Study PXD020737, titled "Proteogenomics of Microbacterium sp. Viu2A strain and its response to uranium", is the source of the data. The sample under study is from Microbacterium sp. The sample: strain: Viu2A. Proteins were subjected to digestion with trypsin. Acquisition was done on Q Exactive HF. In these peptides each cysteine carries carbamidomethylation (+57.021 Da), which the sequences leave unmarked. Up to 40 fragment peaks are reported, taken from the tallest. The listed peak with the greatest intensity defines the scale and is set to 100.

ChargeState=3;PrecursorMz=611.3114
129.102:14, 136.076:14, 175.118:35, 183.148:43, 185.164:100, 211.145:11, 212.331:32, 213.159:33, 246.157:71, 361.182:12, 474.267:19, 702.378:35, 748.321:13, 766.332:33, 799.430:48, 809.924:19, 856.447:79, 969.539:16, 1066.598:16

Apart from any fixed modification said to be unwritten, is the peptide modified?
No, nothing to report.

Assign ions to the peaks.
175.12 [y1 +R], 246.16 [y2 +A], 361.18 [y3 +D], 474.27 [y4 +I], 702.38 [y6 +DL], 799.43 [y7 +P], 856.45 [y8 +G], 969.54 [y9 +L], 1066.60 [y10 +P], 766.33 [b8], 748.32 [b8-H2O], 183.15 [int. PL-CO], 211.15 [int. PL], 136.08 [Imm-Y]

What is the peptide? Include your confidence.
SKGGDGYTPLGPDLIDAR - 0.98